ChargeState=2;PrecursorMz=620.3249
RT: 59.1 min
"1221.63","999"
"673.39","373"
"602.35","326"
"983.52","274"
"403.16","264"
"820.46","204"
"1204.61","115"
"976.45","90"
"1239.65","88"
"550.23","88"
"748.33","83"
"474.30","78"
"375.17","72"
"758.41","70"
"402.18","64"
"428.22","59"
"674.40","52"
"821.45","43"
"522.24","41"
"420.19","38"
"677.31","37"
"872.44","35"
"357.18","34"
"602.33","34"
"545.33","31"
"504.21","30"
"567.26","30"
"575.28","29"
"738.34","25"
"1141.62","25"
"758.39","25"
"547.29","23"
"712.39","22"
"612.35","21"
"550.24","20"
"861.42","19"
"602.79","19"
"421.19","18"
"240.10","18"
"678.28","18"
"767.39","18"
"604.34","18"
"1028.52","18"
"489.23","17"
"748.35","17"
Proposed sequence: QQYFAGALDVK
Match probability: 99%
PTMs: none
Precursor mass error: +4.6 ppm
Backbone bonds with an ion: 6 of 10
Precursor neutral mass: 1238.635 Da
Labelled peaks: y4 474.30 | y5 545.33 | y6 602.35 | y7 673.39 | y8 820.46 | y9 983.52 | b3 420.19 | b4 567.26 | y10-H2O 2+ 547.29 | b2-NH3 240.10 | b3-H2O 402.18 | b3-NH3 403.16 | b4-NH3 550.23 | b6-H2O 677.31 | b6-NH3 678.28 | b7-H2O 748.33 | b8-H2O 861.42 | b9-H2O 976.45 | parent 1239.65 | int(GALD) 357.18

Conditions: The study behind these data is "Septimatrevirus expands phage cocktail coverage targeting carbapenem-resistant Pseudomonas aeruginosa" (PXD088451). The protease used was trypsin. MS/MS acquired on timsTOF HT.